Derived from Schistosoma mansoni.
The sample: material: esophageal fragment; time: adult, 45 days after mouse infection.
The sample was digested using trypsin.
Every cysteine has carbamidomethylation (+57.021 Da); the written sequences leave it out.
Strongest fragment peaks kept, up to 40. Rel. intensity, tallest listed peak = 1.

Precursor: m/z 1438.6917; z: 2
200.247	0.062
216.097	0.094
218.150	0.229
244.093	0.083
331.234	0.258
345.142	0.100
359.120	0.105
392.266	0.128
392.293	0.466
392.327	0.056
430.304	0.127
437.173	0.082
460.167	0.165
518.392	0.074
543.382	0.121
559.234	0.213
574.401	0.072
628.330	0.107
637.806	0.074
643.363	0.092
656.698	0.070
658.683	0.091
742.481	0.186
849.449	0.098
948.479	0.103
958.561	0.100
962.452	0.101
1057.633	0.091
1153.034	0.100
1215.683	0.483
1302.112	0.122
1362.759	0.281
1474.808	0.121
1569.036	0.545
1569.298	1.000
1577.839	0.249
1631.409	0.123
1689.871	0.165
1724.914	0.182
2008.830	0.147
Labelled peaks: y2 +AK 218.15; y3 +I 331.23; y4 +V 430.30; y5 +I 543.38; y7 +AQ 742.48; y9 +TD 958.56; y10 +V 1057.63; y12 +GT 1215.68; y13 +F 1362.76; y15 +SQ 1577.84; y16 +F 1724.91; b5 559.23; TNE internal 345.14; NED internal 359.12; TNED internal 460.17
Leading candidate: DVTNEDLSDYFSQFGTVTDAQIVIAK
Confidence: 90%
Formula: C127H194N30O46; Calculated monoisotopic mass: 2875.3763 Da; Matched intensity: 41%; Bond coverage: 12 of 25; From protein: Putative heterogeneous nuclear ribonucleoprotein (A0A3Q0KF16); Position in protein: 114-139; Organism: Schistosoma mansoni; Precursor neutral mass: 2875.369 Da; Order not shown by the fragments: D1-E5, D6-Y10, S12-Q13, G15-T16, T18-D19, A20-Q21, A25-K26